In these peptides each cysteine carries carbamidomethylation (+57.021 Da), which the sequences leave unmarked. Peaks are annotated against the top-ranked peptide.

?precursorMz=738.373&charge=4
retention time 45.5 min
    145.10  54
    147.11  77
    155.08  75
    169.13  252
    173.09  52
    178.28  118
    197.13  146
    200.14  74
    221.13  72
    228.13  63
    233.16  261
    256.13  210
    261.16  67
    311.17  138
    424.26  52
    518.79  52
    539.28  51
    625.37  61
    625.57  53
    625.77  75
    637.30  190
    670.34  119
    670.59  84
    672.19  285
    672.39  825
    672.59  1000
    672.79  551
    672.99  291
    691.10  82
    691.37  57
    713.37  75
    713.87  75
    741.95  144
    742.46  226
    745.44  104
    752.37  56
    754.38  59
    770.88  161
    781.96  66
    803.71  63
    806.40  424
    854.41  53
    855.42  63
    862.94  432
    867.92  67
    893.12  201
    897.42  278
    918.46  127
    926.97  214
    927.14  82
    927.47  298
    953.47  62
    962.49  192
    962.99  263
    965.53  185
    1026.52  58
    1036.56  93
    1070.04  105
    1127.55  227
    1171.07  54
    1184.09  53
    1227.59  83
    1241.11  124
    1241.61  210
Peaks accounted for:
ion	m/z
y1+ +K	147.11
y5+	637.30
y12++	713.37
y13++ +D	770.88
y14++ +A	806.40
y15++ +L	862.94
y16++ +Q	926.97
y17++ +A	962.49
y18++ +Q	1026.52
y19++ +S	1070.04
y20++ +D	1127.55
y21++ +I	1184.09
y22++ +N	1241.11
y24+++ +PV	893.12
b2+ +AT	173.09
y16-NH3++	918.46
b2-H2O+	155.08
b3-H2O+	256.13
a2+	145.10
internal-PVN	311.17
internal-PVNI	424.26
internal-PVNID	539.28
y12++ iso1	713.87
y16++ iso1	927.47
y17++ iso1	962.99
y22++ iso1	1241.61
First choice: ATTPVNIDSQAQLADDVLRAPHPDMFK (99%)
Theoretical neutral mass: 2949.4655 Da
Bonds covered: 15 of 26
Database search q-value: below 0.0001
Protein match: Regulator of G-protein signaling 12 (RGS12, O14924)
Protein positions: 778-804
Order not fixed by the main ion series: A1-T2, P4-V5, D16-H22, P23-F26

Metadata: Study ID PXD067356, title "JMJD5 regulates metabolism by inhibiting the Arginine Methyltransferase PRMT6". Organisms in this study: Homo sapiens and Mus musculus. Sample details: genotype: JMJD5 catalytically dead mutant. Proteolytic enzyme: trypsin. Fragment spectra were generated by HCD and measured on Orbitrap Fusion Lumos.